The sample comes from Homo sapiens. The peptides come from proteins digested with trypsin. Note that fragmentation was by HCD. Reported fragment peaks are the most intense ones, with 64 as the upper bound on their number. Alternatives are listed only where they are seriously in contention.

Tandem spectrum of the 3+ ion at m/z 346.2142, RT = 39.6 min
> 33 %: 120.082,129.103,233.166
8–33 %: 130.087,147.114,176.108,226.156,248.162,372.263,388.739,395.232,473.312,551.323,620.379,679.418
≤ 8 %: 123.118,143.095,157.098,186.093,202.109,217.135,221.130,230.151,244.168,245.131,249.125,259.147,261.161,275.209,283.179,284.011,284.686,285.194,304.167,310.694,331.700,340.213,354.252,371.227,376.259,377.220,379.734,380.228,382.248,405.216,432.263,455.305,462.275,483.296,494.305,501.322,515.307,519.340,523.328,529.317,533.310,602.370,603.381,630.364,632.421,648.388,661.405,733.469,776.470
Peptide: LFPKGVFTK
How sure: 0.99
Modifications: none
Chemical formula: C52H81N11O11
Calculated mass: 1035.6117 Da
Precursor mass error: +8.7 ppm
From protein: Peroxiredoxin-6 (PRDX6, P30041)
Residues: 201-209
Fragment assignments:
* 120.08 = Imm-F
* 129.10 = y1-H2O
* 233.17 = a2
* 551.32 = y5
* 388.74 = y7^2
* 679.42 = y6
* 226.16 = int PK
* 395.23 = y3
* 248.16 = y2
* 147.11 = y1
* 130.09 = y1-NH3
* 221.13 = int FT-CO
* 261.16 = b2
* 157.10 = int GV
* 462.28 = y8^2
* 230.15 = y2-H2O
* 249.13 = int FT
* 340.21 = y6^2
* 533.31 = y5-H2O
* 304.17 = int GVF
* 432.26 = int KGVF
* 217.14 = int FP-CO
* 776.47 = y7
* 377.22 = y3-H2O
* 661.41 = y6-H2O
* 405.22 = int GVFT
* 331.70 = y6-NH3^2
* 630.36 = int PKGVFT
* 529.32 = int PKGVF
* 382.25 = int PKGV
* 245.13 = int FP
* 380.23 = y7-NH3^2
* 379.73 = y7-H2O^2
* 494.31 = y4
* 285.19 = int KGV
* 283.18 = int PKG